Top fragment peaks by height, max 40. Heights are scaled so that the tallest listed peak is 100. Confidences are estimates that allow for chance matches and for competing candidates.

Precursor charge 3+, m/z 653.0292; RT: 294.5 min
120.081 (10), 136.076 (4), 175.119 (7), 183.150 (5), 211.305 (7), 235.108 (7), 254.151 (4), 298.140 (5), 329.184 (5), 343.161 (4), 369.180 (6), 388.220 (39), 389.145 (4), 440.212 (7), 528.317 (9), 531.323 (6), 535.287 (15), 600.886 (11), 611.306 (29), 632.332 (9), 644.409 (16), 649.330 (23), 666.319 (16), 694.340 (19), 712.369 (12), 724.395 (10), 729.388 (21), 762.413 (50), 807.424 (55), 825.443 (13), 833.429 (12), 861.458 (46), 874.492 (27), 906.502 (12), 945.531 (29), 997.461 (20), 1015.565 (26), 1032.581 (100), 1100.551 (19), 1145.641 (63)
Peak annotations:
ion	m/z
y4	388.220
y5	535.287
y6	649.330
y7	762.413
b6	611.306
b7	724.395
b8	825.443
y10-H2O	1015.565
b8-H2O	807.424
b9-H2O	906.502
a2	183.150
int. PEA	298.140
int. PEAA	369.180
immonium F	120.081
Top hit: LPEAAELTVATVLNFPSGK
Match probability: 0.90
Elemental formula: C89H145N21O28
Precursor error: +4.6 ppm
Explained intensity: 38%
Bonds covered: 7 of 18
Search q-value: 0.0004
Protein's organism: Toxoplasma gondii

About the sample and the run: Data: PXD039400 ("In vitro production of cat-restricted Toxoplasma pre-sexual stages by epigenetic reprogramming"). Organisms in this study: Homo sapiens and Toxoplasma gondii RH. Sample conditions: strain: RH AP2XII-1 mAID / AP2XI-2 mAID; material: infected human foreskin fibroblast cells; genotype: AP2XII-1 and AP2XI-2 conditional double knockdown (auxin-inducible degron); treatment: indole-3-acetic acid (AP2 depletion); time: 48 h; medium: DMEM with 10% fetal bovine serum. Digest: trypsin. Instrument: Q Exactive HF.